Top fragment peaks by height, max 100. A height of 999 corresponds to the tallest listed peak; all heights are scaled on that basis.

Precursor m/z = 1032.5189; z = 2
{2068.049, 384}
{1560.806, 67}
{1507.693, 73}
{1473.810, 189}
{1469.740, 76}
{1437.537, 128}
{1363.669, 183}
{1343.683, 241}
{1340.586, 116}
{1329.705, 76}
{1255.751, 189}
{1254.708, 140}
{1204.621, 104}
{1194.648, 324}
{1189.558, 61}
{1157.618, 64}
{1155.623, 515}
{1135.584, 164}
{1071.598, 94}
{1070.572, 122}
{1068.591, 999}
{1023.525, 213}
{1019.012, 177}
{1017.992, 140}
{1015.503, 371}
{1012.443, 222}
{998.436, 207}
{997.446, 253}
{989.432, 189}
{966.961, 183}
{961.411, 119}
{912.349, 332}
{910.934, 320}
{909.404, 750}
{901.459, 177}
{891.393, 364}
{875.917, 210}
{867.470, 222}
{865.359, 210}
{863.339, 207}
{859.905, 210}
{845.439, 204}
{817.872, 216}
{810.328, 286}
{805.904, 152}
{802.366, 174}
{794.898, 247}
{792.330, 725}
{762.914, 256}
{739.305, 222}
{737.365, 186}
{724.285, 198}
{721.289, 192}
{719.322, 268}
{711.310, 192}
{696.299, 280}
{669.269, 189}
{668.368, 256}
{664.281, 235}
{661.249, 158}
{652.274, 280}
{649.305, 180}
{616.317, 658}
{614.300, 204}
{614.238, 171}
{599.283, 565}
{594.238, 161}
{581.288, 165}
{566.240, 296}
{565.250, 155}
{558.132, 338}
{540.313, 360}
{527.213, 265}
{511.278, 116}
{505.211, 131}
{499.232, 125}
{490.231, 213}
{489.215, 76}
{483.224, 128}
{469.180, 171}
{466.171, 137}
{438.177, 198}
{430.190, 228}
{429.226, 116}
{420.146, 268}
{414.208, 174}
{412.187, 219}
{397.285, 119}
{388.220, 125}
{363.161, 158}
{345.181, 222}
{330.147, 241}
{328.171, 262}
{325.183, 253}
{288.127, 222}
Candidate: ATTAC[Carbamidomethyl]SFAVSPNLKPMQQI, secure, 98%
Modified residues: carbamidomethylation on C5
Precursor error: +2.5 ppm
Matched intensity: 28%
Measured neutral mass: 2063.023 Da
Peptide ends: one end was not made by the enzyme
Stretches of unproven order: A1-A4, S6-F7, P11-K14, P15-M16
What each peak is: 345.181 (b4), 388.220 (y3), 505.211 (b5), 599.283 (y5-NH3), 616.317 (y5), 721.289 (b7-H2O), 739.305 (b7), 792.330 (b8-H2O), 891.393 (b9-H2O), 909.404 (b9), 966.961 (b18²⁺), 1023.525 (precursor-H2O²⁺), 1068.591 (y9), 1155.623 (y10), 1254.708 (y11)

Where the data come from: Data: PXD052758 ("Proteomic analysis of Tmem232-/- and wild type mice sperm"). Taxon: Mus musculus. Experimental condition: material: sperm from caudal epididymis; time: 8 weeks old; multiplexed genotypes: Tmem232 knockout and wild type. The proteins were cleaved with trypsin. Acquisition instrument: timsTOF Pro. Multiply charged fragments may be listed at their singly charged m/z, since the data were charge-deconvoluted.